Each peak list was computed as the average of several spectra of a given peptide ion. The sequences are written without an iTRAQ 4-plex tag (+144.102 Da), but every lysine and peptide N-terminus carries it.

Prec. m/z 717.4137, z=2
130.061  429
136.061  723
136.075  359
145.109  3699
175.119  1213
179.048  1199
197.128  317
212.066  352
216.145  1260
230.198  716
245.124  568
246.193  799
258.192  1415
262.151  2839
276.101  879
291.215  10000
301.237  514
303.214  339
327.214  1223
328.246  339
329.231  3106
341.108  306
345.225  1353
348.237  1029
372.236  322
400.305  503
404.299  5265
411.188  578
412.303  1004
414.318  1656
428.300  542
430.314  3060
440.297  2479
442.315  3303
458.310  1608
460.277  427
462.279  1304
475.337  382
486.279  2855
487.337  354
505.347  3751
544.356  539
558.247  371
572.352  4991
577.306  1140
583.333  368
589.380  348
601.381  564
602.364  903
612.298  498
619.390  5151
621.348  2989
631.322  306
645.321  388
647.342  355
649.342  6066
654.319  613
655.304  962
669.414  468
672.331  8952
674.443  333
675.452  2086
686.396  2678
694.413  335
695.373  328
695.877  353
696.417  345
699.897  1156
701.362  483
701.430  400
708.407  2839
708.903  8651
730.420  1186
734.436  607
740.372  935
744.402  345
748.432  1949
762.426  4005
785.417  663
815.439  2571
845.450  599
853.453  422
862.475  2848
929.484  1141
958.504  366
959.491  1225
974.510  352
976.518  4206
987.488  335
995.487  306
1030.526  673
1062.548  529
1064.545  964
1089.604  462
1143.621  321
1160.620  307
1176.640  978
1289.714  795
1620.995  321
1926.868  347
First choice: LSINNENTLK (confidence 99%)
Intensity explained: 53%
Fragment assignments: {"y(1)": 291.215, "y(2)": 404.299, "y(3)": 505.347, "y(4)": 619.390, "y(5)": 748.432, "y(6)": 862.475, "y(7)": 976.518, "y(8)": 1089.604, "y(9)": 1176.640, "b(1)": 258.192, "b(2)": 345.225, "b(3)": 458.310, "b(4)": 572.352, "b(5)": 686.396, "b(6)": 815.439, "b(7)": 929.484, "b(8)": 1030.526, "b(9)": 1143.621, "y(3)-H2O": 487.337, "y(4)-H2O": 601.381, "y(4)-NH3": 602.364, "y(5)-H2O": 730.420, "y(6)-NH3": 845.450, "y(7)-H2O": 958.504, "y(7)-NH3": 959.491, "b(2)-H2O": 327.214, "b(3)-H2O": 440.297, "a(1)": 230.198, "a(3)": 430.314, "a(4)": 544.356, "prec-H2O++": 708.407, "prec-NH3++": 708.903, "intact tag": 145.109}

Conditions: The material is from Plasmodium falciparum. Precursors were fragmented using HCD.